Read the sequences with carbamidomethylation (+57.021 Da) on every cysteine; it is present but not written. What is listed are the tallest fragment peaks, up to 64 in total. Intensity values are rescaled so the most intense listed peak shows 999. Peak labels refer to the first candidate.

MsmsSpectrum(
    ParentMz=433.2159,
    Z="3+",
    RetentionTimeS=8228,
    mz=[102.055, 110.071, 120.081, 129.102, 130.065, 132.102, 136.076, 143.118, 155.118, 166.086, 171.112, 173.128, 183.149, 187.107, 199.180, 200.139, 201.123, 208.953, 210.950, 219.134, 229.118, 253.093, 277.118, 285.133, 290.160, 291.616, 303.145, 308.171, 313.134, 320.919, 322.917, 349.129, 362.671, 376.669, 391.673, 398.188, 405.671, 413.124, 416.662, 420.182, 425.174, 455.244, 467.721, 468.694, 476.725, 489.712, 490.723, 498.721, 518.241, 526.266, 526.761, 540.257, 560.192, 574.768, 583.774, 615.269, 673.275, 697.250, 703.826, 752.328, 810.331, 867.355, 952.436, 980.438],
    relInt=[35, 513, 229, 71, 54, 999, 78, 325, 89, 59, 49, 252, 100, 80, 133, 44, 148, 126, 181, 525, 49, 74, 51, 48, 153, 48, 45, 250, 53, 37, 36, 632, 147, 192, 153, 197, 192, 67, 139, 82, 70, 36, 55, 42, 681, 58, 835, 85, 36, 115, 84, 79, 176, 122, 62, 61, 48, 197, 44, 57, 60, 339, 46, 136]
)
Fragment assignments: 132.10: y1 +L; 219.13: y2 +S; 171.11: b2 +GI; 308.17: b3 +H; 455.24: b4 +F; 615.27: b5 +C; 752.33: b6 +H; 376.67: b6 2+; 867.36: b7 +D; 980.44: b8 +L; 490.72: b8 2+; 540.26: b9 2+ +V; 583.77: b10 2+ +S; 201.12: y2-H2O; 290.16: b3-H2O; 425.17: b7-H2O 2+; 574.77: b10-H2O 2+; 143.12: a2; 187.11: int. VS; 229.12: int. DL; 253.09: int. HD; 285.13: int. HF; 413.12: int. CHD; 560.19: int. FCHD; 110.07: Imm-H; 120.08: Imm-F
Top candidate: GIHFCHDLVSL [0.99]
Modifications: only the fixed ones | Elemental formula: C58H88N16O16S | Calculated monoisotopic mass: 1296.6285 Da | Intensity explained: 55% | Bond coverage: 9 of 10 | Neutral mass: 1296.626 Da | Residues the ladder does not order: G1-I2

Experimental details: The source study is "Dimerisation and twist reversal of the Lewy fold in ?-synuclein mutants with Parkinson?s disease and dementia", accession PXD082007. Material from Homo sapiens was analysed. Recorded for this sample: material: brain; extract: sarkosyl-insoluble fraction; method: label-free LC-MS/MS, Q Exactive Plus. The protease used was trypsin. Tandem mass spectra were obtained by HCD.